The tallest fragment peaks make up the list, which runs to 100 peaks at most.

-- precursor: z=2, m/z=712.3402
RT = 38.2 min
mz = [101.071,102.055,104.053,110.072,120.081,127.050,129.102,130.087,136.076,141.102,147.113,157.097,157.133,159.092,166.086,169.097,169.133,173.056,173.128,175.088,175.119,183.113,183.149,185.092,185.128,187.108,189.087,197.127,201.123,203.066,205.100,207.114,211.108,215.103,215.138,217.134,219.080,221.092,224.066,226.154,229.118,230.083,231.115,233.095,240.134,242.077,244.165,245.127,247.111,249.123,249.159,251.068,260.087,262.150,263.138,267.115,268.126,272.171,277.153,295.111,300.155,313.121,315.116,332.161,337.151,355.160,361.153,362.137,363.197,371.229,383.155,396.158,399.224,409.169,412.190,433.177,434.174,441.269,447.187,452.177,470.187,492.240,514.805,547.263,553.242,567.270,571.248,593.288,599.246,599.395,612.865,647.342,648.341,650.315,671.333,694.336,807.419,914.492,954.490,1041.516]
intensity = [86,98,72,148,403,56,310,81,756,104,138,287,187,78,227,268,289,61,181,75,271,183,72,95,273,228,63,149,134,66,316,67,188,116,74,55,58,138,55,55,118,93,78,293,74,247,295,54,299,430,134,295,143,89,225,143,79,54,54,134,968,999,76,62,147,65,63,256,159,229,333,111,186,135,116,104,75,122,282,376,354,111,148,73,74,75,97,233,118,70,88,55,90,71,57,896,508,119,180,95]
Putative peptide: (-17.03)-QVGDSFITTETSR
Confidence: 99%
Other possibilities: -
PTMs: cyclisation to pyroglutamate on the N-terminus | Elemental formula: C60H94N16O24 | Monoisotopic mass: 1422.6627 Da | Precursor mass error: +2.2 ppm | Share of listed intensity explained: 29% | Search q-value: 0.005 | Measured neutral mass: 1422.666 Da | Order not fixed by the main ion series: Q1-V2
Fragment assignments: 175.12 is y(1) +R, 262.15 is y(2) +S, 363.20 is y(3) +T, 492.24 is y(4) +E, 593.29 is y(5) +T, 694.34 is y(6) +T, 807.42 is y(7) +I, 954.49 is y(8) +F, 1041.52 is y(9) +S, 211.11 is b(2) +(-17.03)-QV, 268.13 is b(3) +G, 383.16 is b(4) +D, 470.19 is b(5) +S, 245.13 is y(2)-NH3, 452.18 is b(5)-H2O, 599.25 is b(6)-H2O, 183.11 is a(2), 240.13 is a(3), 355.16 is a(4), 242.08 is GDS-H2O internal, 260.09 is GDS internal, 101.07 is Imm-Q, 102.06 is Imm-E, 120.08 is Imm-F

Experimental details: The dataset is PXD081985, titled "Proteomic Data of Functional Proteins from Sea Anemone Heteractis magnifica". The sample: organism: Heteractis magnifica; material: tentacle tissue. The protease used was trypsin. For these measurements the instrument was Q Exactive and fragmentation was done by HCD.